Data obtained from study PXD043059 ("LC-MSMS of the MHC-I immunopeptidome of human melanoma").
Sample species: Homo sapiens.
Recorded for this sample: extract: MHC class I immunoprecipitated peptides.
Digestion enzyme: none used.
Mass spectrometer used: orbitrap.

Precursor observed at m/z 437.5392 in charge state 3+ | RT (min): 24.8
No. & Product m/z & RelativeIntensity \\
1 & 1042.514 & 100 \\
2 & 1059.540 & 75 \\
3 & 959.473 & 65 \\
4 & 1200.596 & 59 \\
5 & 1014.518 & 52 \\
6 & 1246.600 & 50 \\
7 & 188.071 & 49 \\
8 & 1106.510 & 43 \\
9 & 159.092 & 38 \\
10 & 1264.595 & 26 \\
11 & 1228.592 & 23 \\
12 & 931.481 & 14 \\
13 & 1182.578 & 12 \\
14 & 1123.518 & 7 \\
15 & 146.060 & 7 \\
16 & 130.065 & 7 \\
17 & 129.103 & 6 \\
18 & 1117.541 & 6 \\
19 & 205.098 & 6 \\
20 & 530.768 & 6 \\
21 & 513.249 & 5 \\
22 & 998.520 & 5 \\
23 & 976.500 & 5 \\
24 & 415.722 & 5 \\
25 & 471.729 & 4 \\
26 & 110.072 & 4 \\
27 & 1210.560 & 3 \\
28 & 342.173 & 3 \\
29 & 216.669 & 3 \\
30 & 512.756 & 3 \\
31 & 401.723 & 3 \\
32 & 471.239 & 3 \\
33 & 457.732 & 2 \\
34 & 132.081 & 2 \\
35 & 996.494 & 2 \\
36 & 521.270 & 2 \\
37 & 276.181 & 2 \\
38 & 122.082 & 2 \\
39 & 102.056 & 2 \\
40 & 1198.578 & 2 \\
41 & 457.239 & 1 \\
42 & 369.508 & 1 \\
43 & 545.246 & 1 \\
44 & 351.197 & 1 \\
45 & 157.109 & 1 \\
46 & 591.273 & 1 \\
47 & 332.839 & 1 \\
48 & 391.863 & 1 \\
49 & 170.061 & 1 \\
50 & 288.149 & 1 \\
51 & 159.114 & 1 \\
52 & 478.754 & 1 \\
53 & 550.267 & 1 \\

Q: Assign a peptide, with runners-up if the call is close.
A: RMKEREEM(ox)W 99%

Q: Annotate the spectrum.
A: b8-CH4SO 1042.514; b7 959.473; b8 1106.510; immonium W 159.092; a7 931.481; y1 205.098; b6 2+ 415.722; b7-NH3 2+ 471.729; b7-H2O 2+ 471.239; immonium E 102.056; b8-NH3 2+ 545.246; b5 2+ 351.197; b2 288.149